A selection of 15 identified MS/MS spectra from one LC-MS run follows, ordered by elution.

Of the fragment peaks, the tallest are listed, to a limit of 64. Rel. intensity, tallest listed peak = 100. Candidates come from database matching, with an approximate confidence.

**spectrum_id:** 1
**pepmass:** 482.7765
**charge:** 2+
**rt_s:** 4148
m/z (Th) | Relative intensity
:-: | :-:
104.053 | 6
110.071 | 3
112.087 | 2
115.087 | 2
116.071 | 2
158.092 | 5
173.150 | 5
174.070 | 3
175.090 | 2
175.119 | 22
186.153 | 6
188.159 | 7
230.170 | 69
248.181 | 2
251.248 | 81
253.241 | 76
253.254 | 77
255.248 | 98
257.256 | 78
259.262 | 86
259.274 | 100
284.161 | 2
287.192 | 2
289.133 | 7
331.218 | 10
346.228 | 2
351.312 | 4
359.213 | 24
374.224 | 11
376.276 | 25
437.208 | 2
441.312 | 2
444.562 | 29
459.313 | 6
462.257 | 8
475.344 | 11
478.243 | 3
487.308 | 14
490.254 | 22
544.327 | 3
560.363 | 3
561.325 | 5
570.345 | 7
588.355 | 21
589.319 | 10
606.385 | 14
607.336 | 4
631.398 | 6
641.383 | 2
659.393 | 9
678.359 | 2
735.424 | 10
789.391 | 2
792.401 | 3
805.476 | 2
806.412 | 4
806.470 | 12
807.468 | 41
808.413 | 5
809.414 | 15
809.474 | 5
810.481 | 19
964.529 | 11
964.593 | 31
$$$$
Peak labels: y1 +R (175.12), y4 +TAM (478.24), y6 +SL (678.36), b1 +(tmt)-G (287.19), b2 +S (374.22), b3 +L (487.31), b4 +T (588.36), b5 +A (659.39), y1-17 (158.09), y2-17 (289.13), b4-18 (570.35), b5-18 (641.38), a2 (346.23), a3 (459.31), a4 (560.36), a5 (631.40), M immonium (104.05), R-17 immonium (112.09), cleaved tag (230.17)
Peptide call: (tmt)-GSLTAMR [probable]
Molecular formula: C37[13C]4H74N11[15N]O12S
Neutral mass: 963.538 Da

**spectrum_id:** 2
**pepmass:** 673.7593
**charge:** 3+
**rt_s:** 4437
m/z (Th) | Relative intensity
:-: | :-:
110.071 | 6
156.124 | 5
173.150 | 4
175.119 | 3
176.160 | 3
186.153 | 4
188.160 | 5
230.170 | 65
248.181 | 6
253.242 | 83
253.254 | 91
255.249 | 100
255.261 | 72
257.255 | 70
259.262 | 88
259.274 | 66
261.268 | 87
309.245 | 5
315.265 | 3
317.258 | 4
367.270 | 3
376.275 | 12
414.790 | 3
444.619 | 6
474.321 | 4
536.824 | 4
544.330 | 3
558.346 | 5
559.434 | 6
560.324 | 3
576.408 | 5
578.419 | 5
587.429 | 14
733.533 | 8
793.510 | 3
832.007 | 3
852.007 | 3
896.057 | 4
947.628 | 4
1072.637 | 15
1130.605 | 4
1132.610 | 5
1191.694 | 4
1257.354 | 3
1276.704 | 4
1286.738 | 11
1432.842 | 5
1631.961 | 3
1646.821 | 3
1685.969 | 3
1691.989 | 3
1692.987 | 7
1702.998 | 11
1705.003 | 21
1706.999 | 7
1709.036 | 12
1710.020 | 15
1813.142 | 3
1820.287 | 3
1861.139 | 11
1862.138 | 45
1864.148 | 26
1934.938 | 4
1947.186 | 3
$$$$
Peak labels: y1 +K(tmt) (376.28), y2 +K(tmt) (733.53), y2^2+ (367.27), y4 +VD (947.63), y4^2+ (474.32), y6 +ED (1191.69), y8 +LQ (1432.84), b1 +(tmt)-K(tmt) (587.43), b3^2+ +LQ (414.79), b5 +ED (1072.64), b5^2+ (536.82), b7 +VD (1286.74), a1 (559.43), cleaved tag (230.17)
Peptide call: (tmt)-K(tmt)LQEDVDK(tmt)K(tmt) [probable]
Molecular formula: C79[13C]16H163N17[15N]4O25
Neutral mass: 2018.256 Da

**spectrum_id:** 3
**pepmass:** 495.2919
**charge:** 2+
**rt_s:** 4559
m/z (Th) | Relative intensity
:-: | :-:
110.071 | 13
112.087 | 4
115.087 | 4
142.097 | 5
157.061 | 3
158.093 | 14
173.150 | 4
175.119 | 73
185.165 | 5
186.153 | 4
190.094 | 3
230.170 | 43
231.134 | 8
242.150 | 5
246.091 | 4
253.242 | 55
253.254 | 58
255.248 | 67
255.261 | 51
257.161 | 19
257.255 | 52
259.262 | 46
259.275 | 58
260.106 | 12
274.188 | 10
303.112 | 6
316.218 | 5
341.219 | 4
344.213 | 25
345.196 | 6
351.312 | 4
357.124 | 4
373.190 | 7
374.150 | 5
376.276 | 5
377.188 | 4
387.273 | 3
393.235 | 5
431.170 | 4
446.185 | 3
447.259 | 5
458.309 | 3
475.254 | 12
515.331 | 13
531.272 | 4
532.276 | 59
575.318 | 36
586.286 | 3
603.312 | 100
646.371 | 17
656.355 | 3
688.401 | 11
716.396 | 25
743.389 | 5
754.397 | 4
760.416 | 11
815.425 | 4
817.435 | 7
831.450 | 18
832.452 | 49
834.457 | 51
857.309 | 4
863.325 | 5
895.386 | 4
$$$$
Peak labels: y1 +R (175.12), y2 +V (274.19), y3 +I (387.27), y4 +A (458.31), y5 +G (515.33), y6 +M (646.37), b1 +(tmt)-N (344.21), b2 +M (475.25), b3 +G (532.28), b4 +A (603.31), b5 +I (716.40), y1-17 (158.09), y2-17 (257.16), b4-17 (586.29), a1 (316.22), a2 (447.26), a4 (575.32), a5 (688.40), internal GAI (242.15), internal MGA (260.11), internal GAIV (341.22), internal MGAI (373.19), R-17 immonium (112.09), cleaved tag (230.17)
Peptide call: (tmt)-NMGAIVR [secure]
Molecular formula: C39[13C]4H77N12[15N]O11S
Neutral mass: 988.569 Da

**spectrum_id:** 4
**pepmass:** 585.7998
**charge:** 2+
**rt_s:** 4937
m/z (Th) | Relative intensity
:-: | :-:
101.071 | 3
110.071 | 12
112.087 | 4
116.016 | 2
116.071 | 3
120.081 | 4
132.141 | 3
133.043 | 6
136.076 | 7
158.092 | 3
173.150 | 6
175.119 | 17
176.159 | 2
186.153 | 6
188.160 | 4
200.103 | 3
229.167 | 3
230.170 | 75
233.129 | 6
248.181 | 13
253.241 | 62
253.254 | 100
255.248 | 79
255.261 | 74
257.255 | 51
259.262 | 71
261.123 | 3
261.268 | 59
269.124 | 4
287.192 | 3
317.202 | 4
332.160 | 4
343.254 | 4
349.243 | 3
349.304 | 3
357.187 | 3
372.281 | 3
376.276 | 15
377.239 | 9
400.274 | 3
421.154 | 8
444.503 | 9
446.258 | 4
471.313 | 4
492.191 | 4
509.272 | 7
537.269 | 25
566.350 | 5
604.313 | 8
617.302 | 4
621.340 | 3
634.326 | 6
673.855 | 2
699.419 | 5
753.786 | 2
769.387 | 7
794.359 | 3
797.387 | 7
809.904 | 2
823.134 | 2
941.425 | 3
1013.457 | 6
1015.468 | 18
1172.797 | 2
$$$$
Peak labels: y1 +R (175.12), y6 (794.36), b1 +(tmt)-F (377.24), b2 +C(cam) (537.27), b3 +P (634.33), b4 +Y (797.39), y1-17 (158.09), y3-17 (357.19), y5-17 (617.30), a1 (349.24), a2 (509.27), a4 (769.39), Q immonium (101.07), R-17 immonium (112.09), F immonium (120.08), C(cam) immonium (133.04), Y immonium (136.08), cleaved tag (230.17)
Peptide call: (tmt)-FC(cam)PYAQR [probable]
Molecular formula: C50[13C]4H80N13[15N]O13S
Neutral mass: 1169.585 Da

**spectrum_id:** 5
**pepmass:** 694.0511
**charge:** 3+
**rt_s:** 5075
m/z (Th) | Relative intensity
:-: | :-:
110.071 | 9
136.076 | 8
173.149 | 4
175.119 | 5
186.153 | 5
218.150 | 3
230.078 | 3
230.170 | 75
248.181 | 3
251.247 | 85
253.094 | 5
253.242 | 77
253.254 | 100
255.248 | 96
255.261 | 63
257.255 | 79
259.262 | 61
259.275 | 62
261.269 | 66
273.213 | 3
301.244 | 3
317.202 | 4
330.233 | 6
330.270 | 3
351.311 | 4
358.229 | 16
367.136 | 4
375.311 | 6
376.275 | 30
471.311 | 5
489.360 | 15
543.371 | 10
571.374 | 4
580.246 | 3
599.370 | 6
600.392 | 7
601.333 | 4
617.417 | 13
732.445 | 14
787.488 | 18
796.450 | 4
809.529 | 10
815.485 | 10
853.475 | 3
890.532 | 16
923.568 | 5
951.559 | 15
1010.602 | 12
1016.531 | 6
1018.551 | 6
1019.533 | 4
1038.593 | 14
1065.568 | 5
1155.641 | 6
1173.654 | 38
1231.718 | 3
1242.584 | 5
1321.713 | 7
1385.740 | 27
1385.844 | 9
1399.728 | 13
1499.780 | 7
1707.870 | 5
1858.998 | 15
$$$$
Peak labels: y1 +K(tmt) (376.28), y2 +L (489.36), y3 +Q (617.42), y4 +D (732.45), b1 +(tmt)-S (317.20), b4 +K(tmt)YN (951.56), b5 +S (1038.59), b6^2+ +Y (601.33), y3-17 (600.39), y5-64 (815.49), b8-64 (1399.73), a3 (809.53), a4 (923.57), a5 (1010.60), Y immonium (136.08), cleaved tag (230.17)
Peptide call: (tmt)-SK(tmt)YNSYM(ox)DQLK(tmt) [probable]
Molecular formula: C84[13C]12H153N18[15N]3O27S
Neutral mass: 2079.131 Da

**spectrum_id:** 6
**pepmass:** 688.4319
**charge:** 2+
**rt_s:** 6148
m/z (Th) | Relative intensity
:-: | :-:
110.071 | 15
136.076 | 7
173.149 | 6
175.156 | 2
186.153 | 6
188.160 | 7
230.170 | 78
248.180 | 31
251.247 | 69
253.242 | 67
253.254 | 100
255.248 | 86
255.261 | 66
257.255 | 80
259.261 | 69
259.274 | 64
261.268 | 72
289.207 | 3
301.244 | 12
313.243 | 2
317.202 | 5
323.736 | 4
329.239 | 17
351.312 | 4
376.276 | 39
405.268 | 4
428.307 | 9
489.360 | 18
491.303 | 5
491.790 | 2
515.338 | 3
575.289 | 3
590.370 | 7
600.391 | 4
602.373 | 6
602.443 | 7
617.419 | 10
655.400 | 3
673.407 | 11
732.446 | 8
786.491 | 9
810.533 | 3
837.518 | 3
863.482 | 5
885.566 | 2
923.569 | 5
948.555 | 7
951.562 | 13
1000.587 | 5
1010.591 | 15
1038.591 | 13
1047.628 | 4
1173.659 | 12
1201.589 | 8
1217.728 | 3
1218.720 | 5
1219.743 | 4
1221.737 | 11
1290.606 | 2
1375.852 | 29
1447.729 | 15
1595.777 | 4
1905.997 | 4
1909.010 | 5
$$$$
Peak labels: y1 +K(tmt) (376.28), y2 +D (491.30), y3 +V (590.37), y7 (948.56), y8 +V (1047.63), b1 +(tmt)-V (329.24), b2 +V (428.31), b3 +S (515.34), b4 +S (602.37), b5 +A (673.41), b6 +I (786.49), b7 +V (885.57), b8 +D (1000.59), b5-18 (655.40), a1 (301.24), prec (1375.85), cleaved tag (230.17)
Peptide call: (tmt)-VVSSAIVDK(tmt) [probable]
Molecular formula: C56[13C]8H112N12[15N]2O18
Neutral mass: 1374.849 Da
Probably co-isolated: (tmt)-SK(tmt)YNSYMDQLK(tmt)/3 at m/z 688.72, with y2 (489.36), y3 (617.42), y4 (732.45), b3 (837.52), y5 (863.48), b4 (951.56), b5 (1038.59), b8 (1447.73)

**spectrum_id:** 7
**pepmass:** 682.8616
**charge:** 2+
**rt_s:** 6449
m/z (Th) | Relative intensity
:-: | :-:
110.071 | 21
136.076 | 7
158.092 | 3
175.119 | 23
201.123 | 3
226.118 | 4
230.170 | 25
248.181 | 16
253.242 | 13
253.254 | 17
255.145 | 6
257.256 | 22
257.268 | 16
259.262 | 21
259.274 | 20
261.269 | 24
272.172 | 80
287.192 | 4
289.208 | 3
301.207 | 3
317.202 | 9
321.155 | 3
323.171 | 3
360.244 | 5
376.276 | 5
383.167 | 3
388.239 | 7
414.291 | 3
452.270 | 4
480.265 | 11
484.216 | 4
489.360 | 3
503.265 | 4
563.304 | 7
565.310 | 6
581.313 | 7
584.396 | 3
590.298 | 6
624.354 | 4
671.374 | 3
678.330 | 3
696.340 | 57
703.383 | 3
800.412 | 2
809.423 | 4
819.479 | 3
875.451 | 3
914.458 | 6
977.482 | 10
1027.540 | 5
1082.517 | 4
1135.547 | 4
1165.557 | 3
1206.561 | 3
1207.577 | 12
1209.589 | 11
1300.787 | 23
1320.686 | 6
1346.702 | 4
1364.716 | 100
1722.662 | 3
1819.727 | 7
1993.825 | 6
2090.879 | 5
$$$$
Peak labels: y1 +R (175.12), y5 (565.31), y8 +PWE (977.48), b1 +(tmt)-G (287.19), b2 +T (388.24), b4 +PW (671.37), b5 +E (800.41), b7 +GG (914.46), b8 +L (1027.54), y1-17 (158.09), y2-17 (321.16), a2 (360.24), prec (1364.72), Y immonium (136.08), cleaved tag (230.17)
Peptide call: (tmt)-GTPWEGGLYR [probable]
Molecular formula: C60[13C]4H94N15[15N]O17
Neutral mass: 1363.709 Da

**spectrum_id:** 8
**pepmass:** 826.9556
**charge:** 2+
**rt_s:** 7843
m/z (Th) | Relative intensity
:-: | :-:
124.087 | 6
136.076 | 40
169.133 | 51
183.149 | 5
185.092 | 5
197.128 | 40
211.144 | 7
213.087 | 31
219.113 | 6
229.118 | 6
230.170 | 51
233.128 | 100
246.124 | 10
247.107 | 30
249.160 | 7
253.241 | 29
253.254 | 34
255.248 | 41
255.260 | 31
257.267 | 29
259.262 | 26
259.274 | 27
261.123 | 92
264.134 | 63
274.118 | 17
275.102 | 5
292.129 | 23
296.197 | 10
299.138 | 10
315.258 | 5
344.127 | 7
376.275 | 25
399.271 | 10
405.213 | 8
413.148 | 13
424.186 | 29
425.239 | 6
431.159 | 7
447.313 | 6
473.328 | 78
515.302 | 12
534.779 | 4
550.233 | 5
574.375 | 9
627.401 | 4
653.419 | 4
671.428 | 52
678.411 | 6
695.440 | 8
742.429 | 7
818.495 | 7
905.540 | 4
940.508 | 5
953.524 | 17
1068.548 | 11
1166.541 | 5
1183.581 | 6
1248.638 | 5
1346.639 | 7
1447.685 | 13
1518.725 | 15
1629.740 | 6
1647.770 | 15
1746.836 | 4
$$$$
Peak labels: y1 +K(tmt) (376.28), y2 +A (447.31), b3 +(tmt)-IGD (515.30), b5 +VQ (742.43), a1 (315.26), Y immonium (136.08), cleaved tag (230.17)
Peptide call: (tmt)-IGDVQYWDAK(tmt) [probable]
Molecular formula: C71[13C]8H119N15[15N]2O21
Neutral mass: 1651.897 Da

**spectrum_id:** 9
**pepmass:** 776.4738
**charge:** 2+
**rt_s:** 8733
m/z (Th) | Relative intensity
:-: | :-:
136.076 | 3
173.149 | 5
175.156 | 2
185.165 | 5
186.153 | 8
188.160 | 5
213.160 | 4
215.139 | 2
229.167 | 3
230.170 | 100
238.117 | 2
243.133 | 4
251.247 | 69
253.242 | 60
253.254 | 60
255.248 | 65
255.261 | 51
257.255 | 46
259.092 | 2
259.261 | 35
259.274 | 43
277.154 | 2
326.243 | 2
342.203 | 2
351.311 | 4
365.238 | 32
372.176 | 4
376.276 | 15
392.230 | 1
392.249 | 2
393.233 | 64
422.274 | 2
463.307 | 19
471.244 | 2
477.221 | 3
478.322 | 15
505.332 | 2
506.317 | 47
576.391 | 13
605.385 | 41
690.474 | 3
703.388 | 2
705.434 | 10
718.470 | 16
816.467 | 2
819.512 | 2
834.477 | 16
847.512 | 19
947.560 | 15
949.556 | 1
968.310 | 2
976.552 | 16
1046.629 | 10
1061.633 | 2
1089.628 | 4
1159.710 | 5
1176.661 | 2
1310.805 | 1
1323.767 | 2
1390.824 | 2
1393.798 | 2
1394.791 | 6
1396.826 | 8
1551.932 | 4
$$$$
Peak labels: y1 +K(tmt) (376.28), y2 +S (463.31), y3 +L (576.39), y4 +E (705.43), y5 +E (834.48), y6 +I (947.56), y7 +V (1046.63), y8 +I (1159.71), b1 +(tmt)-Y (393.23), b2 +I (506.32), b3 +V (605.39), b4 +I (718.47), b5 +E (847.51), b6 +E (976.55), b7 +L (1089.63), b8 +S (1176.66), y5-18 (816.47), a1 (365.24), a2 (478.32), a4 (690.47), a5 (819.51), prec (1551.93), internal IVI (326.24), internal VIE (342.20), internal IEE (372.18), internal VIEE (471.24), Y immonium (136.08), cleaved tag (230.17)
Peptide call: (tmt)-YIVIEELSK(tmt) [secure]
Molecular formula: C67[13C]8H124N12[15N]2O20
Neutral mass: 1550.933 Da

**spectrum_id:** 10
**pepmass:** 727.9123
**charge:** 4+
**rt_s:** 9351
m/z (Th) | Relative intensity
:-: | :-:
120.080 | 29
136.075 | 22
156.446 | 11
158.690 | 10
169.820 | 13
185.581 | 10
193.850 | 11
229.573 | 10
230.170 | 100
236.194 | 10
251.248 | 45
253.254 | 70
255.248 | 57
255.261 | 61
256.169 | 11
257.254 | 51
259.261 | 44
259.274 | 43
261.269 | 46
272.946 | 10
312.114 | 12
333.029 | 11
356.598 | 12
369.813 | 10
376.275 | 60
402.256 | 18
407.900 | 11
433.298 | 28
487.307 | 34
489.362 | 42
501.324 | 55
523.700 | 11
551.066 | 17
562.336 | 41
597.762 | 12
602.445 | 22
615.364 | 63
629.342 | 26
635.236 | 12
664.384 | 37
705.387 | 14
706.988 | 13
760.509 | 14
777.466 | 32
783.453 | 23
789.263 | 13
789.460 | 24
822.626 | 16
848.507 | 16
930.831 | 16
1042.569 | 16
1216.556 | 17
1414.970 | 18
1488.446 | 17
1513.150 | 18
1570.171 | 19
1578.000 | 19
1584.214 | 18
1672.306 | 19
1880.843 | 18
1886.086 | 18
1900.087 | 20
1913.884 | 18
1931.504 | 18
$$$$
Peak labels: y1 +K(tmt) (376.28), y2 +L (489.36), y3 +L (602.45), y5 +SA (760.51), b2 +(tmt)-TA (402.26), b3 +V (501.32), b4 +Y (664.38), b5 +L (777.47), b6 +A (848.51), Y immonium (136.08), cleaved tag (230.17)
Peptide call: (tmt)-TAVYLAC(cam)EEDK(tmt)PEALSALLK(tmt) [probable]
Molecular formula: C122[13C]12H221N26[15N]3O39S
Neutral mass: 2907.620 Da

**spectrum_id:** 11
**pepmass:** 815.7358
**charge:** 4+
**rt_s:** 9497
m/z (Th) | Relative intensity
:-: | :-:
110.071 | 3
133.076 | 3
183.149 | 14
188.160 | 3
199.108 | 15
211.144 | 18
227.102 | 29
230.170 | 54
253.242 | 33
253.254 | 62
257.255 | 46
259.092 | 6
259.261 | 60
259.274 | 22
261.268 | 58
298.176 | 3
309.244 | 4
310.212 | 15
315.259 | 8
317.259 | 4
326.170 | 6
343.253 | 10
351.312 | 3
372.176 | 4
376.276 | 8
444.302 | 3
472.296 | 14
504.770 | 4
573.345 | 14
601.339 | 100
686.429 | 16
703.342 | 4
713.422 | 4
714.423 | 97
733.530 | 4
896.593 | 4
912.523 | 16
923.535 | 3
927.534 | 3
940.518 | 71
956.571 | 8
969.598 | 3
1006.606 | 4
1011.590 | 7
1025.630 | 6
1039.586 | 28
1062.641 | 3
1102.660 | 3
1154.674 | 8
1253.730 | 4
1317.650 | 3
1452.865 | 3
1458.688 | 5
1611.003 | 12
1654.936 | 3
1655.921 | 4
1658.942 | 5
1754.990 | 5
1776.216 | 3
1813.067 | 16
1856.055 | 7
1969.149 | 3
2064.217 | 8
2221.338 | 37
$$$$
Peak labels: y1 +K(tmt) (376.28), y2 +K(tmt) (733.53), y3 +Y (896.59), y4 +E (1025.63), y5 +E (1154.67), y7 +K(tmt)V (1611.00), y9 +SD (1813.07), y10^2+ +V (956.57), y12^2+ +LV (1062.64), y13 +P (2221.34), b1 +(tmt)-I (343.25), b2 +E (472.30), b3 +E (601.34), b4 +I (714.42), b6 +PE (940.52), b7 +V (1039.59), y13-17^2+ (1102.66), a1 (315.26), a2 (444.30), a3 (573.35), a4 (686.43), a6 (912.52), a7 (1011.59), internal IP-28 (183.15), internal PE-28 (199.11), internal IP (211.14), internal PE (227.10), internal EE (259.09), internal VPL (310.21), internal PEV (326.17), internal EEI (372.18), cleaved tag (230.17)
Peptide call: (tmt)-IEEIPEVPLVVSDK(tmt)VEEYK(tmt)K(tmt) [secure]
Molecular formula: C139[13C]16H255N27[15N]4O43
Neutral mass: 3258.914 Da

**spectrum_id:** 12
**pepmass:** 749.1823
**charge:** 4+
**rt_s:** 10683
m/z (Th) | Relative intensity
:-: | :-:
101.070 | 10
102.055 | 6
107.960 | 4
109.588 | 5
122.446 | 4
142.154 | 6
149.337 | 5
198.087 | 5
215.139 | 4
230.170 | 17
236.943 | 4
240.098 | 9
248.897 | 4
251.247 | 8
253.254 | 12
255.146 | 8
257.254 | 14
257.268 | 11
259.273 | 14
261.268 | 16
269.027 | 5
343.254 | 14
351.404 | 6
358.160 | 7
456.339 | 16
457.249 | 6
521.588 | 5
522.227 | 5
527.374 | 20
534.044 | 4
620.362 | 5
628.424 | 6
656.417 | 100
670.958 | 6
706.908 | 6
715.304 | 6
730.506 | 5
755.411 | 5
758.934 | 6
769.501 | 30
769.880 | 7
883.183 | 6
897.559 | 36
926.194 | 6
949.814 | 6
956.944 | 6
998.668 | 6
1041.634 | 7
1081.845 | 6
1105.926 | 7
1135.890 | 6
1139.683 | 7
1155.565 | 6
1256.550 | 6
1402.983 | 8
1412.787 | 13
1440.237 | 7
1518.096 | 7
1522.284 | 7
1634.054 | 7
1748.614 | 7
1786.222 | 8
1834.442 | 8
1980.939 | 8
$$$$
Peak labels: y4 (457.25), y7 +VK(tmt)Q (1041.63), y10^2+ +EEL (706.91), b1 +(tmt)-L (343.25), b2 +I (456.34), b3 +A (527.37), b4 +E (656.42), b5 +I (769.50), b6 +Q (897.56), b8 +LE (1139.68), y2-17 (255.15), a4 (628.42), internal VEE (358.16), Q immonium (101.07), E immonium (102.06), cleaved tag (230.17)
Peptide call: (tmt)-LIAEIQLEQQSVEELVK(tmt)QQGPR [probable]
Molecular formula: C126[13C]8H227N33[15N]2O41
Neutral mass: 2992.700 Da

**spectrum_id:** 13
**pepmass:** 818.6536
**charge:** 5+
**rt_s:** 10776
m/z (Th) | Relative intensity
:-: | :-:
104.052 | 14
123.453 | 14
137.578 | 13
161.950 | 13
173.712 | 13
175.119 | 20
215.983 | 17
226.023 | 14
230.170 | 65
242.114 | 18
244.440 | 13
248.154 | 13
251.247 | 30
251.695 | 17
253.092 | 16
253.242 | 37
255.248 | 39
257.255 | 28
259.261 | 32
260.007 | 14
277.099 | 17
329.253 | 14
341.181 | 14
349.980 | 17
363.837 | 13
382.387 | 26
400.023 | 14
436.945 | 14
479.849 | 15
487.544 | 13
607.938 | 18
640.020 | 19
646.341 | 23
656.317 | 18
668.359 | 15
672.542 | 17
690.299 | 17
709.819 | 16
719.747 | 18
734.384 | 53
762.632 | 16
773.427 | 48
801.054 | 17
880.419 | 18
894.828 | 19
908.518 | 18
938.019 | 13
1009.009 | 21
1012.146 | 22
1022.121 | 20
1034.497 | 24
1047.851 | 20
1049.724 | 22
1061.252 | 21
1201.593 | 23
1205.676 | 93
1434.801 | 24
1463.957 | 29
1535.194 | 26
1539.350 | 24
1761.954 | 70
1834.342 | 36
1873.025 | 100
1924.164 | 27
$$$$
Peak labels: y1 +R (175.12), y6 (734.38), y10 (1434.80), y14 (1761.95), b4 (646.34), b7 +AMK(tmt) (1205.68), b11^2+ (773.43), b14 +IVD (1873.03), internal PGS (242.11), internal PGSV (341.18), M immonium (104.05), cleaved tag (230.17)
Peptide call: (tmt)-AMVDAMK(tmt)PGSVIVDLAAEAGGNVETIK(tmt)PGELYR [probable]
Molecular formula: C172[13C]12H305N42[15N]3O54S2
Neutral mass: 4088.232 Da

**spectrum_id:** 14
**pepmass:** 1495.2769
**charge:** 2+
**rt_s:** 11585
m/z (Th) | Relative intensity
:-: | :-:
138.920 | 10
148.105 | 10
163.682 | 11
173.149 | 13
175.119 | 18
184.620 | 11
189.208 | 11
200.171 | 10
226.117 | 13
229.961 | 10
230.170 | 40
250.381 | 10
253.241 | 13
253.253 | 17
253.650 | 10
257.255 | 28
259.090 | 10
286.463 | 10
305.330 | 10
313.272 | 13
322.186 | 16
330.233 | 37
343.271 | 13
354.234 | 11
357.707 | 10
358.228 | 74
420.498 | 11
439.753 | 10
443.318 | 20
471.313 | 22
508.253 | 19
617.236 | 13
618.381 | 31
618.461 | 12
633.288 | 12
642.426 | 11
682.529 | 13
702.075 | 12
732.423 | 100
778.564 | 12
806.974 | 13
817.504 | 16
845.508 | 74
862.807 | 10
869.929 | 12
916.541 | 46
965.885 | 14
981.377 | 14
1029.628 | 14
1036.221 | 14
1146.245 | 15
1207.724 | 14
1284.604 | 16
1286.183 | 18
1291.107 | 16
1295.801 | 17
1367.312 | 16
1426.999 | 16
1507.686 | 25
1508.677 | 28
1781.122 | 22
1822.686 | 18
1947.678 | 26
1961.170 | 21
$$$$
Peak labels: y1 +R (175.12), y2 +F (322.19), y4 +GE (508.25), b1 +(tmt)-Q (358.23), b2 +I (471.31), b3 +F (618.38), b4 +N (732.42), b5 +L (845.51), b6 +A (916.54), b7 +I (1029.63), a1 (330.23), a2 (443.32), internal PQ (226.12), cleaved tag (230.17)
Peptide call: (tmt)-QIFNLAIPQIDTNGNEELEIGEFR [probable]
Molecular formula: C130[13C]4H210N33[15N]O43
Neutral mass: 2988.539 Da

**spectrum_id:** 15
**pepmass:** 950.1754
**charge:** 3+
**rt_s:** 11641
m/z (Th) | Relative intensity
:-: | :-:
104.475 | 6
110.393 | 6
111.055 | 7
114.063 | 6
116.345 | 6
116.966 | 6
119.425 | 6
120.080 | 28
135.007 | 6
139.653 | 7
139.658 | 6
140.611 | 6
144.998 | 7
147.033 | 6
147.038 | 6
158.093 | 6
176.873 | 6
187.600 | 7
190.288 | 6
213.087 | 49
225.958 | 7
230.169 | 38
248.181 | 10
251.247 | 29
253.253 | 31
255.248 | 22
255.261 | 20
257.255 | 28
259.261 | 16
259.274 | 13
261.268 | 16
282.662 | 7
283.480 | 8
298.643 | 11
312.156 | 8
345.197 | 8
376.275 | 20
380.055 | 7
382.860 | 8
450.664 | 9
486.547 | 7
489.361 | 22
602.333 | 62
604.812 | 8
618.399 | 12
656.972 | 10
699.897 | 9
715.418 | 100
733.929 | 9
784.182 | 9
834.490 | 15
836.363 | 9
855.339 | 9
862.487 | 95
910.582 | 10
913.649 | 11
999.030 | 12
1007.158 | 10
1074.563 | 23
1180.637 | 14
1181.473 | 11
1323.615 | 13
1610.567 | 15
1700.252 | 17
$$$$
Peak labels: y1 +K(tmt) (376.28), y2 +L (489.36), y3 +E (618.40), b1 +(tmt)-D (345.20), b4 +VSA (602.33), b5 +L (715.42), b6 +F (862.49), b8 +PD (1074.56), a6 (834.49), internal PDV (312.16), F immonium (120.08), cleaved tag (230.17)
Peptide call: (tmt)-DVSALFPDVVNC(cam)IQTDNLELK(tmt) [probable]
Molecular formula: C120[13C]8H208N28[15N]2O40S
Neutral mass: 2847.504 Da

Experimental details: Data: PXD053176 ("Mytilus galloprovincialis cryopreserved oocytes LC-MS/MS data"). Species sampled: Mytilus galloprovincialis. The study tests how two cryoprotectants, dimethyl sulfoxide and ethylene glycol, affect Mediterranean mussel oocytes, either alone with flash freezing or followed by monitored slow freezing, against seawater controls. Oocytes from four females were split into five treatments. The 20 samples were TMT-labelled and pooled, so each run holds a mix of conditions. Recorded for this sample: material: oocytes; multiplexed conditions: seawater control, DMSO 1.5 M, ethylene glycol 1.5 M, each cryoprotectant with flash freezing or monitored slow freezing; fraction: 5. Proteolytic enzyme: trypsin. Source instrument: LTQ Orbitrap Elite.